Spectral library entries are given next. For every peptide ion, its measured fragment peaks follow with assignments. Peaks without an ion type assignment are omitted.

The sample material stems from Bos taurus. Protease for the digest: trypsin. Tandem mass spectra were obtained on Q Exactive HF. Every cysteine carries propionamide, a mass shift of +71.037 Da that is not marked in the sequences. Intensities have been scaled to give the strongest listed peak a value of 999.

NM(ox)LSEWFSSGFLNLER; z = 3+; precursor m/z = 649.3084
159.092 520 W immonium
175.119 509 y1
262.086 656 b2
375.169 310 b3
417.246 164 y3
531.288 892 y4
573.232 263 b5-H2O
591.236 165 b5
644.370 854 y5
759.311 176 b6-H2O
777.316 263 b6
791.437 552 y6
848.457 999 y7
935.499 803 y8
1022.527 911 y9
Certainty: 99%

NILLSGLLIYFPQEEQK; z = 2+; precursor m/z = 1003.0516
147.113 186 y1
200.138 282 a2
228.134 532 b2
284.196 125 int. GLL
341.220 514 b3
758.366 999 y6
905.435 499 y7
1068.500 613 y8
1181.584 561 y9
1294.662 202 y10
1551.793 196 y13
Certainty: 99%